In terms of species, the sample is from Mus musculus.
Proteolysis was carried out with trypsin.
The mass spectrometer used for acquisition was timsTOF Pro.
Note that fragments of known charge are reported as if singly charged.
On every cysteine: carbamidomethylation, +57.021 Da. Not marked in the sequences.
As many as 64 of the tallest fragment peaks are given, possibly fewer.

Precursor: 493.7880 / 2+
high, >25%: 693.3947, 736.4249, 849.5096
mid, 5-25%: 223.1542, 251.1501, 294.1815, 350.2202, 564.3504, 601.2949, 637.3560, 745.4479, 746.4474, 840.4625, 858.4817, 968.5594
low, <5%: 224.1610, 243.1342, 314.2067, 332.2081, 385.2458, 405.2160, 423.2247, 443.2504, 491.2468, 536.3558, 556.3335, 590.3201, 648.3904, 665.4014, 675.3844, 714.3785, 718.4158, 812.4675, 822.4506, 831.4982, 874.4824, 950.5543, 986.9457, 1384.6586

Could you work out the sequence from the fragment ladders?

A precursor at m/z 493.7880 with charge 2+ means a neutral mass of 985.561 Da.

Stepping through the y ions from the C-terminus, beginning from water plus a proton (19.018):
y2 294.1815: +275.1637 = a gap, perhaps F + K
y3 423.2247: +129.0432 = E
y? 637.3560: +214.1313 = a gap, perhaps L/I + T
y? 736.4249: +99.0689 = V
y? 849.5096: +113.0847 = L/I
Beyond the last y ion, up to the whole peptide (MH+): 137.06 = H

The b ions, taken from the N-terminus, build up from a proton (1.007):
b2 251.1501: +250.1428 = a gap, perhaps H + L/I
b3 350.2202: +99.0701 = V
b? 564.3504: +214.1302 = a gap, perhaps L/I + T
b? 693.3947: +129.0443 = E
b? 840.4625: +147.0678 = F
Delta mass, final b ion to full peptide (MH+ minus water): 128.10 = K

What the steps support is HLV{214.1302}EFK; they leave the rest open. Mass does not tell L from I, so L stands for either.

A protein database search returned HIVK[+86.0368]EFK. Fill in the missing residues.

214.1302 = K[+86.0368] (calculated 214.132)
The whole peptide comes to 985.560 Da, against 985.561 measured.

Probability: 0.90
Ion assignments: 223.1542 a(2); 251.1501 b(2); 294.1815 y(2); 314.2067 int. VK[+86.0368]; 332.2081 b(3)-H2O; 350.2202 b(3); 405.2160 y(3)-H2O; 423.2247 y(3); 443.2504 int. VK[+86.0368]E; 491.2468 int. K[+86.0368]EF; 536.3558 a(4); 556.3335 int. IVK[+86.0368]E; 564.3504 b(4); 590.3201 int. VK[+86.0368]EF; 637.3560 y(4); 665.4014 a(5); 675.3844 b(5)-H2O; 693.3947 b(5); 718.4158 y(5)-H2O; 736.4249 y(5); 812.4675 a(6); 822.4506 b(6)-H2O; 831.4982 y(6)-H2O; 840.4625 b(6); 849.5096 y(6)